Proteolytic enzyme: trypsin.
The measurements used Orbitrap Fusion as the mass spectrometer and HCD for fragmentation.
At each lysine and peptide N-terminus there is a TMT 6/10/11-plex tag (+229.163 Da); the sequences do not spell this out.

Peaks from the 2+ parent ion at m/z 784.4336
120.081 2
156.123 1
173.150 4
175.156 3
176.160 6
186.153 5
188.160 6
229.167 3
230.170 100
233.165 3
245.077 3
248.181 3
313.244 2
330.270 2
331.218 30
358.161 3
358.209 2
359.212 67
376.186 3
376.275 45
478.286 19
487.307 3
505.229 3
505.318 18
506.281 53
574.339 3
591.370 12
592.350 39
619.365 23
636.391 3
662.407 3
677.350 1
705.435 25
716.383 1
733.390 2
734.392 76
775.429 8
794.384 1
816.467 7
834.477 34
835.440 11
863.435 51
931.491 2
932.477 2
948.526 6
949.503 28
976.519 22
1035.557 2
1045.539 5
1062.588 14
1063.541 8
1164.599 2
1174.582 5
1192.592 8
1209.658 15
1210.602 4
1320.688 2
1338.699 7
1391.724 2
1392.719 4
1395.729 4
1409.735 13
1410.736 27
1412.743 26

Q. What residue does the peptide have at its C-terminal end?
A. K (lysine).

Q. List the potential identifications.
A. EFIDELSEK, probability 99%

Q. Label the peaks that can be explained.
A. 120.08 (Imm-F), 230.17 (tag ion), 245.08 (int(DE)), 331.22 (a1), 358.16 (int(IDE)), 359.21 (b1), 376.19 (int(FID)), 376.28 (y1), 478.29 (a2), 487.31 (y2-H2O), 505.23 (int(FIDE)), 505.32 (y2), 506.28 (b2), 574.34 (y3-H2O), 591.37 (a3), 592.35 (y3), 619.37 (b3), 705.44 (y4), 716.38 (b4-H2O), 734.39 (b4), 775.43 (parent-H2O++), 816.47 (y5-H2O), 834.48 (y5), 835.44 (a5), 863.44 (b5), 931.49 (y6-H2O), 932.48 (y6-NH3), 948.53 (a6), 949.50 (y6), 976.52 (b6), 1035.56 (a7), 1045.54 (b7-H2O), 1062.59 (y7), 1063.54 (b7), 1164.60 (a8), 1174.58 (b8-H2O), 1192.59 (b8), 1209.66 (y8)

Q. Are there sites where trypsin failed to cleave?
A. No site was missed.

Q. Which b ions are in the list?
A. b1, b2, b3, b4, b5, b6, b7 and b8.